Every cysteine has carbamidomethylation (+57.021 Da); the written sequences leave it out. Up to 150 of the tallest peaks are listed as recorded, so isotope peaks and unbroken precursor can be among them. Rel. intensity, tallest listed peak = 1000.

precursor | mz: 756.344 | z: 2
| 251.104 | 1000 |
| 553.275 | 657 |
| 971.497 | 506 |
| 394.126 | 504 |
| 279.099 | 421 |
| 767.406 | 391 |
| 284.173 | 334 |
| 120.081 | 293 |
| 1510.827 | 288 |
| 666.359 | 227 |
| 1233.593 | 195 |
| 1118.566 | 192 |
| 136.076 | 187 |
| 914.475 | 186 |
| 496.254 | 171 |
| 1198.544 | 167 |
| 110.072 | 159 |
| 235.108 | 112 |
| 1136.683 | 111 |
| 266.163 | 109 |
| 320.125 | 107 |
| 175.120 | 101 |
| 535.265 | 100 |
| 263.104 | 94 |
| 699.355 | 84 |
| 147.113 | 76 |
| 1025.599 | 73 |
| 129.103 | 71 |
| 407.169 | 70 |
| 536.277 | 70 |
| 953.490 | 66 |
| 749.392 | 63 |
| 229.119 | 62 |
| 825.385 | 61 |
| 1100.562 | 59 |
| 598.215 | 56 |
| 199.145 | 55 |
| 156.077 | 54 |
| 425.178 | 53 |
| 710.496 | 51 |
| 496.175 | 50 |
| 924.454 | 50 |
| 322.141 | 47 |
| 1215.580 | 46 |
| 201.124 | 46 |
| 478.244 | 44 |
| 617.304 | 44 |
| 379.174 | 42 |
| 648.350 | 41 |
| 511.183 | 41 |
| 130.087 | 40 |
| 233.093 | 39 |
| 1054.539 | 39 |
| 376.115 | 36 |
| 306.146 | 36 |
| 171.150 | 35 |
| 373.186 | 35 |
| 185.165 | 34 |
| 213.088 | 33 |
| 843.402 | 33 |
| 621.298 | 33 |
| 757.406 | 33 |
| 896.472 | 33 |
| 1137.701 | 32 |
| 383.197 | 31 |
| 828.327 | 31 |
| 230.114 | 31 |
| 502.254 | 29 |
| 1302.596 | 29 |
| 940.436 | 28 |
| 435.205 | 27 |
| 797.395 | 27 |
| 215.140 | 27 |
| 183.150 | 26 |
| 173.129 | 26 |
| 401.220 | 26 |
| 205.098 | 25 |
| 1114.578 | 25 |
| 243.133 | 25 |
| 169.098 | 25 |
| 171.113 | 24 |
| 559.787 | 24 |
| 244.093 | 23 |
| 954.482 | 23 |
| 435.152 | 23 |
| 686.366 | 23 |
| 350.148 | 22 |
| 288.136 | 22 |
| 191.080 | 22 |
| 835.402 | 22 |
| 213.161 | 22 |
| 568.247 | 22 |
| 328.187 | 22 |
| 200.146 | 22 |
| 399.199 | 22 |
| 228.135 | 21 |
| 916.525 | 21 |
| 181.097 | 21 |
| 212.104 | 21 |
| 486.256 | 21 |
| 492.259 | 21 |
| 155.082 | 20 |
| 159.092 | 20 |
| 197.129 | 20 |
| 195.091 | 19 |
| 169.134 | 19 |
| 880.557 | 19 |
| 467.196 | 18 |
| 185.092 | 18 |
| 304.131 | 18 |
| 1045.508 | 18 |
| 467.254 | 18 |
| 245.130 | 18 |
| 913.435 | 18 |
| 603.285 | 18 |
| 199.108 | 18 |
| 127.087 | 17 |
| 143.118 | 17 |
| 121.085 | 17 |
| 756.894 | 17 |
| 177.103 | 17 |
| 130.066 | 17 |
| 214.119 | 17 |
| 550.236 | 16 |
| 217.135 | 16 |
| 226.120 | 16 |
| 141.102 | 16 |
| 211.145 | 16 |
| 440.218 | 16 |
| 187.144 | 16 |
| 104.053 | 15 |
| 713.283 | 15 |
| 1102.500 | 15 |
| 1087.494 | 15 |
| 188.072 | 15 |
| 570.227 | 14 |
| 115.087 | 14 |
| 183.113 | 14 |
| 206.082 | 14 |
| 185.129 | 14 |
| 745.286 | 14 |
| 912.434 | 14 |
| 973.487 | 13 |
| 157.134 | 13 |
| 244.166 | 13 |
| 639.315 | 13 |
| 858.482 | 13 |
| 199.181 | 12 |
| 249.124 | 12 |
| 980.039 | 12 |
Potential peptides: {"DYDFGFTIGPDHK": 0.99}
PTMs: none
Calculated monoisotopic mass: 1510.6729 Da
Protein's organism: Streptomyces rimosus
Neutral mass: 1510.673 Da
Order not shown by the fragments: D1-Y2
Peak identities: 147.113 y1, 284.173 y2, 399.199 y3, 496.254 y4, 553.275 y5, 666.359 y6, 767.406 y7, 914.475 y8, 971.497 y9, 486.256 y9++, 1118.566 y10, 559.787 y10++, 1233.593 y11, 617.304 y11++, 279.099 b2, 394.126 b3, 598.215 b5, 745.286 b6, 129.103 y1-H2O, 130.087 y1-NH3, 266.163 y2-H2O, 478.244 y4-H2O, 535.265 y5-H2O, 648.350 y6-H2O, 749.392 y7-H2O, 896.472 y8-H2O, 953.490 y9-H2O, 1100.562 y10-H2O, 1215.580 y11-H2O, 376.115 b3-H2O, 828.327 b7-H2O, 251.104 a2, 127.087 int GP-CO, 143.118 int IG-CO, 155.082 int GP, 171.113 int IG, 177.103 int FG-CO, 185.092 int PD-CO, 187.144 int TI-CO, 197.129 int TI-H2O, 205.098 int FG, 213.088 int PD, 215.140 int TI, 235.108 int DF-CO, 249.124 int FT, 263.104 int DF, 288.136 int GFT-H2O, 306.146 int GFT, 320.125 int DFG, 350.148 int PDH, 407.169 int GPDH, 467.196 int DFGF, 110.072 immonium H, 120.081 immonium F, 136.076 immonium Y, 121.085 immonium F M+1

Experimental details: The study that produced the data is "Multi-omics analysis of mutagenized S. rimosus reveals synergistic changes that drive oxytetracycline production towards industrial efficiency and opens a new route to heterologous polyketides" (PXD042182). The sample was taken from Streptomyces rimosus subsp. rimosus. Sample conditions: material: cells. Proteolytic enzyme: trypsin. Analysis was carried out on Q Exactive HF. The software merged each recognised isotope cluster into one peak at charge 1.